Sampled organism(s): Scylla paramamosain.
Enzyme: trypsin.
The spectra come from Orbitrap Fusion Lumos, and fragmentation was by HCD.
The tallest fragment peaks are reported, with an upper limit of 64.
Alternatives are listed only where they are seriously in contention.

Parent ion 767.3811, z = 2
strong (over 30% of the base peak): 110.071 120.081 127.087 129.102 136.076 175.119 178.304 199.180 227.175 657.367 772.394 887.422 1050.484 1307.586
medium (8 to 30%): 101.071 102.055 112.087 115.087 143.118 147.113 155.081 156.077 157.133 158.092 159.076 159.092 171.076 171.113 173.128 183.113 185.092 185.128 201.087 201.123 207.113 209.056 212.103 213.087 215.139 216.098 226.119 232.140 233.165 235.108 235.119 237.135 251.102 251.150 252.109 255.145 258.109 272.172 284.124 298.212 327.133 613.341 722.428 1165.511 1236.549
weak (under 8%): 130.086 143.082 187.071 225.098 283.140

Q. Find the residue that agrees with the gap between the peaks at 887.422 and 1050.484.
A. gap=163.062; residue=tyrosine (Y); residue mass=163.063

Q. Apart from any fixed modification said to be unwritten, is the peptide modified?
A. No.

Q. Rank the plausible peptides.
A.
1) ILAADYDDGLNTPR 0.99

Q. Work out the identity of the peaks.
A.
- y(1)+, 175.119
- y(2)+, 272.172
- y(6)+, 657.367
- y(7)+, 772.394
- y(8)+, 887.422
- y(9)+, 1050.484
- y(10)+, 1165.511
- y(11)+, 1236.549
- y(12)+, 1307.586
- b(2)+, 227.175
- b(3)+, 298.212
- y(1)-NH3+, 158.092
- y(2)-NH3+, 255.145
- a(2)+, 199.180
- internal-AA-CO, 115.087
- internal-AA, 143.082
- internal-GL-CO, 143.118
- internal-LA-CO, 157.133
- internal-AD-CO, 159.076
- internal-GL, 171.113
- internal-LA, 185.128
- internal-AD, 187.071
- internal-NT, 216.098
- internal-AAD, 258.109
- Imm-R-NH3, 112.087
- Imm-Y, 136.076

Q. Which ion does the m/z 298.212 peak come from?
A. m/z 298.212 = b(3)+; the first 3 residues (ILA), charge 1+.

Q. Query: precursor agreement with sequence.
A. Error +0.4 ppm vs. calculated m/z 767.3808.

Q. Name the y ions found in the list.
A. y1, y2, y6, y7, y8, y9, y10, y11 and y12.